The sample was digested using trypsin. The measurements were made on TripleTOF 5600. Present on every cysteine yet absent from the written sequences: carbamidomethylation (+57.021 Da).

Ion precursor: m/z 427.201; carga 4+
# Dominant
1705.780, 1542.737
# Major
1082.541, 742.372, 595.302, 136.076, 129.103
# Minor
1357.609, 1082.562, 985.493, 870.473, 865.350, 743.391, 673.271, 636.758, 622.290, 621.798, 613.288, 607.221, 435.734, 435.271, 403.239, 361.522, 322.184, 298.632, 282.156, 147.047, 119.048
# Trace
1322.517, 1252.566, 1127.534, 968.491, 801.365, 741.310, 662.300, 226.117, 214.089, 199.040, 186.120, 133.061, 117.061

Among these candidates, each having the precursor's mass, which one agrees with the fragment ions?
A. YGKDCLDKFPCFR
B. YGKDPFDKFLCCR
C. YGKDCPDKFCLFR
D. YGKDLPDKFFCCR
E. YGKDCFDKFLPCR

Answer: C (YGKDCPDKFCLFR). Matches (b and y ions) = 7 for A, 3 for B, 12 for C, 3 for D and 5 for E.

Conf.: 0.99
Ion assignments: 322.184 (y2), 435.271 (y3), 595.302 (y4), 742.372 (y5), 870.473 (y6), 435.734 (y6++), 985.493 (y7), 1082.541 (y8), 361.522 (y8+++), 621.798 (y9++), 1357.609 (y10), 1542.737 (y12), 613.288 (y9-NH3++), 607.221 (b5-NH3), 1705.780 (prec), 136.076 (imm. Y)